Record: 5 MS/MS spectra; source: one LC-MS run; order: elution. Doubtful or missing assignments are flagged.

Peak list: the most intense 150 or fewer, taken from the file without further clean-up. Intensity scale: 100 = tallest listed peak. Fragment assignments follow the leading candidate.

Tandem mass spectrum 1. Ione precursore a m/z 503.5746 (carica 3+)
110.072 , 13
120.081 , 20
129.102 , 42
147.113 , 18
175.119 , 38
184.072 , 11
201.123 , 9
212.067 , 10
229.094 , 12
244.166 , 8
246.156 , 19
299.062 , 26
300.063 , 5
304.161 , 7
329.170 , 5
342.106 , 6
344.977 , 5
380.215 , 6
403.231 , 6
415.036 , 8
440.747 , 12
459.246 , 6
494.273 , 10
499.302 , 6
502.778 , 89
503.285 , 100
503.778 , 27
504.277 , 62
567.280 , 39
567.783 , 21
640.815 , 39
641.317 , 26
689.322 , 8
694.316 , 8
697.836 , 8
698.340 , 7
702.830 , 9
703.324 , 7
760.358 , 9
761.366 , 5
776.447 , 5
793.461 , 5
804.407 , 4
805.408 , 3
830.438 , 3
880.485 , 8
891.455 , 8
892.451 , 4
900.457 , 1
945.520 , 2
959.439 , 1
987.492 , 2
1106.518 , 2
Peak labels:
175.119  y1
304.161  y2
403.231  y3
459.246  y7 2+
567.280  y9 2+
640.815  y10 2+
697.836  y11 2+
229.094  b2
900.457  y7-NH3
987.492  y8-NH3
689.322  y11-NH3 2+
212.067  b2-NH3
959.439  b8-H2O
120.081  imm(F)
567.783  y9 2+ 13C
641.317  y10 2+ 13C
698.340  y11 2+ 13C
Putative peptide: NNFESTRQEVER
ID confidence: confident
PTMs: none

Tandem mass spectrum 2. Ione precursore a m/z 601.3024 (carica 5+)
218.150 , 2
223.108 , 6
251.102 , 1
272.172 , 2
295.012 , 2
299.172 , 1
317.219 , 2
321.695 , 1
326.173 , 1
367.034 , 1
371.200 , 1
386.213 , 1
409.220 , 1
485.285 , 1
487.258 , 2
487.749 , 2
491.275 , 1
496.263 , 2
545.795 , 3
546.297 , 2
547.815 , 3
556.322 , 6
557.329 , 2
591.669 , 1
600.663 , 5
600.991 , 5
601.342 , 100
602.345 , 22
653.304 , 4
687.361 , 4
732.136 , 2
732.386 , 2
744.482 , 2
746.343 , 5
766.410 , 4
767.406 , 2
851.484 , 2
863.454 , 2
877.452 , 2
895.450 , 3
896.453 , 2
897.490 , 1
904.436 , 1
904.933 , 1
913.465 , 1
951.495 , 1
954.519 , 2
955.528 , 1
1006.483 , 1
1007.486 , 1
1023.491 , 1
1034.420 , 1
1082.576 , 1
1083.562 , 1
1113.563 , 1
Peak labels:
272.172  y2
386.213  y3
556.322  y5
687.361  y6
897.490  y8
954.519  y9
1082.576  y10
299.172  int. GIQ
557.329  y5 13C
955.528  y9 13C
Putative peptide: GM[Oxidation]QGPPHPHGIQGGPASQGIQGPLMGLNPR
ID confidence: probable
PTMs: oxidation on M2
Probably mixed in: SPNFMAEQEYNATVAK/3 at m/z 600.61, with y2 218.150, y3 317.219, y7 766.410, y8 895.450, b9 1034.420

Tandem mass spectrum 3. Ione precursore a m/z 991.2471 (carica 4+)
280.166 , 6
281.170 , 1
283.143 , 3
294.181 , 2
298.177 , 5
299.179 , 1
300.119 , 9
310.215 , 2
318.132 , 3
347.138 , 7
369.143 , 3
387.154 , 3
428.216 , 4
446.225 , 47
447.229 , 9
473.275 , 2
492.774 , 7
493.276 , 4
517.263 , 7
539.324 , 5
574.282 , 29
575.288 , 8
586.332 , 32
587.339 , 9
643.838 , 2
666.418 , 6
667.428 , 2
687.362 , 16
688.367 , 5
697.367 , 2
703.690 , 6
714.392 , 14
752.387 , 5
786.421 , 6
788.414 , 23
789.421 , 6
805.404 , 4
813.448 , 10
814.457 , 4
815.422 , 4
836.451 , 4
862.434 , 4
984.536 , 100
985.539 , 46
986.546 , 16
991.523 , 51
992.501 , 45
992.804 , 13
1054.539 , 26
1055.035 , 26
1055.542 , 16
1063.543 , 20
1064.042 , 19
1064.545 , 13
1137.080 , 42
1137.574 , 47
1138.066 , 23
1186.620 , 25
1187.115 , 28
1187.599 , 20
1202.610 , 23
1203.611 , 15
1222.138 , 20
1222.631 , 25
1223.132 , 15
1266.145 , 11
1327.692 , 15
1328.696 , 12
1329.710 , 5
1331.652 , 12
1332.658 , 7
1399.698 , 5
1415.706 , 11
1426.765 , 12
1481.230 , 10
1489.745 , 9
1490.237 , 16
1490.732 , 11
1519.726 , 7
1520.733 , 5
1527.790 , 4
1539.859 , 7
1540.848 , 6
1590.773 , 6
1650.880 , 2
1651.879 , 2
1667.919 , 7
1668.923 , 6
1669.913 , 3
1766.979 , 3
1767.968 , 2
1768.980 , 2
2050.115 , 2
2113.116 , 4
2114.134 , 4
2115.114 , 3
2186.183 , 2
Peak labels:
446.225  y4
517.263  y5
574.282  y6
687.362  y7
788.414  y8
984.536  y10
492.774  y10 2+
1202.610  y12
1331.652  y13
1519.726  y15
1590.773  y16
666.418  b6
1063.543  b21 2+
1137.080  b22 2+
1186.620  b23 2+
1222.138  b24 2+
1489.745  b29 2+
428.216  y4-H2O
1054.539  b21-H2O 2+
1415.706  b28-NH3 2+
1481.230  b29-NH3 2+
280.166  int. PVT-H2O
298.177  int. PVT
300.119  int. PDS
310.215  int. PVL
318.132  int. TTD
387.154  int. DSSP
281.170  int. PVT-H2O 13C
299.179  int. PVT 13C
447.229  y4 13C
493.276  y10 2+ 13C
575.288  y6 13C
667.428  b6 13C
688.367  y7 13C
789.421  y8 13C
985.539  y10 13C
986.546  y10 13C2
1055.035  b21-H2O 2+ 13C
1055.542  b21-H2O 2+ 13C2
1064.042  b21 2+ 13C
1064.545  b21 2+ 13C2
1137.574  b22 2+ 13C
1138.066  b22 2+ 13C2
1187.115  b23 2+ 13C
1203.611  y12 13C
1222.631  b24 2+ 13C
1223.132  b24 2+ 13C2
1332.658  y13 13C
1490.237  b29 2+ 13C
1490.732  b29 2+ 13C2
1520.733  y15 13C
Putative peptide: KEPVLVQTTDSSPSRPASSASFVASTESMPVTLGAPDSK
ID confidence: probable
PTMs: none

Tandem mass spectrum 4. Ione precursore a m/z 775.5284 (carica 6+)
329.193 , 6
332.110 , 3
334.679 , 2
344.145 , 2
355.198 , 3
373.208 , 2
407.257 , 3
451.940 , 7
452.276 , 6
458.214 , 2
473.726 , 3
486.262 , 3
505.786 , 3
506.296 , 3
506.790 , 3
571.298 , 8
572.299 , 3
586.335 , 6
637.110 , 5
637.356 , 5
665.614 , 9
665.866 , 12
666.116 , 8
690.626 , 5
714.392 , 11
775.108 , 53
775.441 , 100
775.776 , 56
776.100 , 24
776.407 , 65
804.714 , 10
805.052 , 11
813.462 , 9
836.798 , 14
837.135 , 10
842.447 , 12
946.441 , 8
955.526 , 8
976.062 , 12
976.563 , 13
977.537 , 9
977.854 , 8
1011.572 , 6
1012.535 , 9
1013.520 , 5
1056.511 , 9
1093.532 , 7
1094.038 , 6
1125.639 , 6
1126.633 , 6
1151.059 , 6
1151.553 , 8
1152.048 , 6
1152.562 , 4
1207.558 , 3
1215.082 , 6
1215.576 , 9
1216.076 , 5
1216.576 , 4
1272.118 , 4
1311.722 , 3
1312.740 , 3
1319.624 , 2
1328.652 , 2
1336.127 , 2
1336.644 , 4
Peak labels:
1093.532  y16 2+
1215.082  y18 2+
458.214  b3
571.298  b4
334.679  b5 2+
946.441  b7
473.726  b7 2+
572.299  b4 13C
1094.038  y16 2+ 13C
1215.576  y18 2+ 13C
1216.076  y18 2+ 13C2
1216.576  y18 2+ 13C3
Putative peptide: WRDLPYDQASWESEDVEIQDYDLFKQSYWNHRELMR
ID confidence: possible

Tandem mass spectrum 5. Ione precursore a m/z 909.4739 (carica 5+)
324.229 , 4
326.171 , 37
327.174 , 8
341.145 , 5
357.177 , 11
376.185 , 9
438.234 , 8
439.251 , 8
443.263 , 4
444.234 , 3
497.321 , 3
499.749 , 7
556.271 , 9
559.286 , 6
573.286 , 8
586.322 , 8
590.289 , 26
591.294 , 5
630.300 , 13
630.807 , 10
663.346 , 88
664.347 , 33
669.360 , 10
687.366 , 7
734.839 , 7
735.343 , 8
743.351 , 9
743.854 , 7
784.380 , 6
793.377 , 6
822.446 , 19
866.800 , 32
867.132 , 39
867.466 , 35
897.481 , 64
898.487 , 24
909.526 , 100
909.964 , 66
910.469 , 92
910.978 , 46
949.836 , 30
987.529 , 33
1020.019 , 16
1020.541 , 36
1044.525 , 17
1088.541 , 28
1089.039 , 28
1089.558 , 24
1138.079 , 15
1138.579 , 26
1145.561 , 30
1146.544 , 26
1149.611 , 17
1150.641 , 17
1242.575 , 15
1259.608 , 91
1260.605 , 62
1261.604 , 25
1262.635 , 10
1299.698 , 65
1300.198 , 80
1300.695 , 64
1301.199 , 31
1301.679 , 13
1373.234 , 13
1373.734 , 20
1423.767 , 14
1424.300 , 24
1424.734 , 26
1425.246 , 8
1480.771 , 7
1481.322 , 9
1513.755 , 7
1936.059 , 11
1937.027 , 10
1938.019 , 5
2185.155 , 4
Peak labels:
438.234  y3
663.346  y5
1020.019  y18 2+
1088.541  y19 2+
1138.079  y20 2+
1299.698  y23 2+
866.800  y23 3+
1373.234  y24 2+
1423.767  y25 2+
357.177  b3
499.749  b8 2+
1145.561  b9
573.286  b9 2+
1259.608  b10
630.300  b10 2+
743.351  b12 2+
1242.575  b10-NH3
734.839  b12-NH3 2+
784.380  b13-NH3 2+
324.229  int. PII
326.171  int. PEV
341.145  int. NPE
327.174  int. PEV 13C
630.807  b10 2+ 13C
664.347  y5 13C
735.343  b12-NH3 2+ 13C
743.854  b12 2+ 13C
867.132  y23 3+ 13C
867.466  y23 3+ 13C2
1089.039  y19 2+ 13C
1138.579  y20 2+ 13C
1260.605  b10 13C
1261.604  b10 13C2
1300.198  y23 2+ 13C
1300.695  y23 2+ 13C2
1301.199  y23 2+ 13C3
1373.734  y24 2+ 13C
Putative peptide: IDQLDREQFNPEVITFPIIVHFGIRPAQLSYAGDPQYQK
ID confidence: probable
PTMs: none

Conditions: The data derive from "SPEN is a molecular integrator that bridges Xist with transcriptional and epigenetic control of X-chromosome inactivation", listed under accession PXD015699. This one is from Mus musculus. Conditions of this sample: material: nuclear extract; extract: GFP-trap immunoprecipitate. Protease used: trypsin. The peptide ions were fragmented by HCD; the mass spectrometer was Q Exactive HF-X.